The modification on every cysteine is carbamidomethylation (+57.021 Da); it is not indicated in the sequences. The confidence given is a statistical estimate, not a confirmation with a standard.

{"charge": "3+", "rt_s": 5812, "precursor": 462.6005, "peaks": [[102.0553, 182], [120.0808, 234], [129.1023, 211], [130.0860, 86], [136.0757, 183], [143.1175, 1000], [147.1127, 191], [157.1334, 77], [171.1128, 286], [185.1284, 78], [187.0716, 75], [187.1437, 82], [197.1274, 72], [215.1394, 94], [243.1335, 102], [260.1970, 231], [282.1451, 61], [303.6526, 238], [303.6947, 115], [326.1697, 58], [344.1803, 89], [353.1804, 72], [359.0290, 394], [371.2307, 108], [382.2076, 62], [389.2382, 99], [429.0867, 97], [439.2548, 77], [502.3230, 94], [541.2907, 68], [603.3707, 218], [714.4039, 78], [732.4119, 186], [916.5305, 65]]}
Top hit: GIEGLAIETIELK [99%]
Calculated mass: 1384.7813 Da; Intensity explained: 71%; Cleavages seen: 8 of 12; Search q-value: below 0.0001; Protein match: Probable nicotinate-nucleotide adenylyltransferase (nadD, Q8DSI6); Protein's organism: Streptococcus mutans
Peaks accounted for:
mz,ion
147.1127,y1 +K
260.1970,y2 +L
389.2382,y3 +E
502.3230,y4 +I
603.3707,y5 +T
732.4119,y6 +E
916.5305,y8 +AI
171.1128,b2 +GI
129.1023,y1-H2O
130.0860,y1-NH3
371.2307,y3-H2O
714.4039,y6-H2O
282.1451,b3-H2O
143.1175,a2
157.1334,int LA-CO
185.1284,int LA
187.0716,int EG
187.1437,int TI-CO
197.1274,int TI-H2O
215.1394,int TI
243.1335,int IE
326.1697,int IET-H2O
344.1803,int IET
102.0553,immonium E

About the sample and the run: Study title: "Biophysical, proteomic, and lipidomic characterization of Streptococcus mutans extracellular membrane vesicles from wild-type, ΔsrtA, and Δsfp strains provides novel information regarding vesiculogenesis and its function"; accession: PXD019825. Sample organism: Streptococcus mutans serotype C. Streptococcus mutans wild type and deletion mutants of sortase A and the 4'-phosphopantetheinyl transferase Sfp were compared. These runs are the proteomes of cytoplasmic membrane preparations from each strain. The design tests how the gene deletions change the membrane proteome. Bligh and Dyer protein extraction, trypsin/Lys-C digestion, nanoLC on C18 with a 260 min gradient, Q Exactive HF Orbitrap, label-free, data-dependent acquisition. Recorded for this sample: material: cytoplasmic membrane; medium: Terleckyj defined medium; genotype: wild type. Protein digestion was performed with trypsin. Mass spectrometer used: Q Exactive HF.